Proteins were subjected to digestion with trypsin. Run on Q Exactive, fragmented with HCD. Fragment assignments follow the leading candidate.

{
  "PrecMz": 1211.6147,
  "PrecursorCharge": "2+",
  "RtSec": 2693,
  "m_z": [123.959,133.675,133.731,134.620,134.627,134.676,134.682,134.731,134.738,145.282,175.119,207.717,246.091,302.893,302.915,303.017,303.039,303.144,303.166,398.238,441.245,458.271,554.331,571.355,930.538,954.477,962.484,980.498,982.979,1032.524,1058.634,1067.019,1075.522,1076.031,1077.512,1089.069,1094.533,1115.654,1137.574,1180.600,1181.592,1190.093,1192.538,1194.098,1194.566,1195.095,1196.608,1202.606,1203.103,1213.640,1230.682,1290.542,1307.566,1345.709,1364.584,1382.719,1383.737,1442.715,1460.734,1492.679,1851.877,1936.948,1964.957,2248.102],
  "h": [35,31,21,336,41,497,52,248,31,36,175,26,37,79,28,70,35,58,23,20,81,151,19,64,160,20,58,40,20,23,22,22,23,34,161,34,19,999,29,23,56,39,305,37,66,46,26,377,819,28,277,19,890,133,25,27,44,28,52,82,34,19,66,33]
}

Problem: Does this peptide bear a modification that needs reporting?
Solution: Yes, as follows: deamidation on N12.

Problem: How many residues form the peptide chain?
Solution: 22 residues.

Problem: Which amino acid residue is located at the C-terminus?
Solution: Arginine, R.

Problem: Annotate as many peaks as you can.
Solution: y10 1115.654; b12 1307.566; prec-NH3++ 1203.103; prec-H2O++ 1202.606; b11 1192.538; y11 1230.682; y1 175.119; b10 1077.512; y8 930.538; y4 458.271; y12 1345.709; b14 1492.679; y4-NH3 441.245; b18 1964.957; y5 571.355; b9 962.484; y13 1460.734; b2 246.091; b17 1851.877; y20++ 1089.069; b21 2248.102; y21-NH3++ 1137.574; y13-H2O 1442.715; b13 1364.584; y19++ 1032.524; y9 1058.634; b18++ 982.979; y17++ 954.477; a18 1936.948; y5-NH3 554.331; b12-NH3 1290.542

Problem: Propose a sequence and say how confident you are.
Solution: MNLGVGAYRDDN[+0.9840]GKPYVLPSVR
Match confidence: near certain, 99%